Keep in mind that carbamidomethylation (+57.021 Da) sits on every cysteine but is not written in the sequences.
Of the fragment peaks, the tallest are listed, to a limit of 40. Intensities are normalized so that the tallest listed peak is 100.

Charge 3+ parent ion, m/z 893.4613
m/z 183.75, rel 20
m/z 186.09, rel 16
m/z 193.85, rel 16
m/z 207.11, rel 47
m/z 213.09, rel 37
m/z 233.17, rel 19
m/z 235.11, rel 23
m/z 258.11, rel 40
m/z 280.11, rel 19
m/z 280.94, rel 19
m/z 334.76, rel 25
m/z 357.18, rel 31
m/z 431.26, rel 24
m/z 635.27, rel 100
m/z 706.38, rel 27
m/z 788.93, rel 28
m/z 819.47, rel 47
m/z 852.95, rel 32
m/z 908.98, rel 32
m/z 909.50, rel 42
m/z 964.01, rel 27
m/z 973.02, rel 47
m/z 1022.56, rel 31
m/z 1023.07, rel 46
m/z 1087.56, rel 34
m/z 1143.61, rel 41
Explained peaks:
431.26,y4
706.38,y6
819.47,y7
908.98,y16++
973.02,y17++
1022.56,y18++
635.27,b5
964.01,y17-H2O++
213.09,b2-H2O
207.11,int(SF-CO)
235.11,int(SF)
258.11,int(QE)
357.18,int(QEV)
1023.07,y18++ isotope
First choice: (ac)-TSFQEVQLQTSNFAHVIFQNVAK (good)
Calculated monoisotopic mass: 2677.3500 Da; Precursor mass error: +4.5 ppm; Matched intensity: 64%; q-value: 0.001; Protein match: Tax1-binding protein 1 homolog (Tax1bp1, Q3UKC1); Observed mass: 2677.362 Da

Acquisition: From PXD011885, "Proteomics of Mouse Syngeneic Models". Biological source: Mus musculus. Ten commonly used mouse syngeneic tumor models were characterised by proteomics, alongside genomics and transcriptomics, to compare them with human tumors for immuno-oncology model selection. Cells grown in vitro and tumors grown in immunocompetent strain-matched mice were split into membrane-enriched and soluble fractions. These runs are membrane fractions, one per model. Recorded for this sample: strain: LLCsr; tumor type: lung cancer; extract: membrane-enriched fraction. Digestion was done with trypsin. MS instrument: Q Exactive | fragmentation: HCD.